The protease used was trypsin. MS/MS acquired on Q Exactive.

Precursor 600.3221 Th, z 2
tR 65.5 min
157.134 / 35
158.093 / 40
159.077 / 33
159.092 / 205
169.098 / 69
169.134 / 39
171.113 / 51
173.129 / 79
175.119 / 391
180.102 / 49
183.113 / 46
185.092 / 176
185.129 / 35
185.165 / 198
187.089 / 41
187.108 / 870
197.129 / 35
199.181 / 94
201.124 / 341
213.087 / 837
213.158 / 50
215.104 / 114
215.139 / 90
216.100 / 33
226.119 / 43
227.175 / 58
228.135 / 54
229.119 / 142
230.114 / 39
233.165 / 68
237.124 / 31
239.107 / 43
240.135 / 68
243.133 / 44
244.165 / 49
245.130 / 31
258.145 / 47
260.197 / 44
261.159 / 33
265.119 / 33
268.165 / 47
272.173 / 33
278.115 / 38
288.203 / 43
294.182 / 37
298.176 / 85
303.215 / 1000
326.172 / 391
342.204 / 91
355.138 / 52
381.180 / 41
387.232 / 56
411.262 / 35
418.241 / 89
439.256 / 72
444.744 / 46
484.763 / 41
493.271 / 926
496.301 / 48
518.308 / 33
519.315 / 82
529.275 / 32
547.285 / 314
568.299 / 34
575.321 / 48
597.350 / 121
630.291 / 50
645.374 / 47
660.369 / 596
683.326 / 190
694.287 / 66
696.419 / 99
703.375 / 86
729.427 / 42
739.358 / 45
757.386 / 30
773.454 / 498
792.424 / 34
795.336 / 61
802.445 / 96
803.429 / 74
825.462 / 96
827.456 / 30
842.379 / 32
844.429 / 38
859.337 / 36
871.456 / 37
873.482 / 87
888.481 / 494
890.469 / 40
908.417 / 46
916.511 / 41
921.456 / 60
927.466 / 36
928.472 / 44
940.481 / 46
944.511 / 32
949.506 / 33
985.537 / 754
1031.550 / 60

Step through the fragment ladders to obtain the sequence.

The precursor ion (m/z 600.3221, charge 2+) has a neutral mass of 1198.630 Da.

y series, C-terminal residue first, counted from water plus a proton (19.018):
y1 175.119: +156.101 = R
y2 303.215: +128.096 = K
y3 418.241: +115.026 = D
y4 547.285: +129.044 = E
y5 660.369: +113.084 = L/I
y6 773.454: +113.085 = L/I
y7 888.481: +115.027 = D
y8 985.537: +97.056 = P
Last y ion to MH+: 214.10 = possibly D + V

Combined: <gap 214.10>PDLLEDKR. These steps give only the mass of each gap. Read L as L or I.

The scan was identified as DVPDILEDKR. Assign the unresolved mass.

The gap of 214.10 is DV, calculated 214.095.
Its calculated mass is 1198.619 Da, and the precursor gives 1198.630.

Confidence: very strong, 99%
Peak identities: 175.119 y1; 303.215 y2; 418.241 y3; 547.285 y4; 660.369 y5; 773.454 y6; 387.232 y6(2+); 888.481 y7; 444.744 y7(2+); 985.537 y8; 493.271 y8(2+); 215.104 b2; 158.093 y1-NH3; 529.275 y4-H2O; 871.456 y7-NH3; 187.108 a2; 169.134 internal-VP-CO; 185.092 internal-PD-CO; 197.129 internal-VP; 199.181 internal-IL-CO; 201.124 internal-DI-CO; 213.087 internal-PD; 215.139 internal-LE-CO; 227.175 internal-IL; 229.119 internal-DI; 243.133 internal-LE; 326.172 internal-PDI; 342.204 internal-DIL; 439.256 internal-PDIL; 568.299 internal-PDILE; 683.326 internal-PDILED